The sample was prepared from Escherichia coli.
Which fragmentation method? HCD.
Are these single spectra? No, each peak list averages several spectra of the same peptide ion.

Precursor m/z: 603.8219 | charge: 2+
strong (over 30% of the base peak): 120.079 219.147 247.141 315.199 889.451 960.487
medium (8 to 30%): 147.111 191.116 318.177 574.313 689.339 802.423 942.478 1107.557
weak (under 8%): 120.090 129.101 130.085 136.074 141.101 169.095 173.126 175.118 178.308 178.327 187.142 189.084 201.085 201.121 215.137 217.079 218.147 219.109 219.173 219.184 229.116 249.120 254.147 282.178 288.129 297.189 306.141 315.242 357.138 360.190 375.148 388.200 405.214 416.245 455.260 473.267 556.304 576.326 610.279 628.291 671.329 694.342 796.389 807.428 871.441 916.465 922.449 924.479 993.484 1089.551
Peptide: VFASIDTGTPAK
Posterior probability: 99%
Share of listed intensity explained: 87% | Cleavages seen: 11 of 11 | Protein: 4-deoxy-L-threo-5-hexosulose-uronate ketol-isomerase (kduI, Q46938) | Location: 114-125 | Organism: Escherichia coli
Annotation: 147.111: y1 | 218.147: y2 | 315.199: y3 | 416.245: y4 | 473.267: y5 | 574.313: y6 | 689.339: y7 | 802.423: y8 | 889.451: y9 | 960.487: y10 | 1107.557: y11 | 247.141: b2 | 318.177: b3 | 129.101: y1-H2O | 130.085: y1-NH3 | 201.121: y2-NH3 | 297.189: y3-H2O | 455.260: y5-H2O | 556.304: y6-H2O | 671.329: y7-H2O | 871.441: y9-H2O | 942.478: y10-H2O | 1089.551: y11-H2O | 219.147: a2 | 141.101: internal-PA-CO | 169.095: internal-PA | 189.084: internal-DT-CO | 191.116: internal-FA-CO | 217.079: internal-DT | 219.109: internal-FA | 229.116: internal-ID | 288.129: internal-FAS-H2O | 306.141: internal-FAS | 375.148: internal-DTGT | 120.079: Imm-F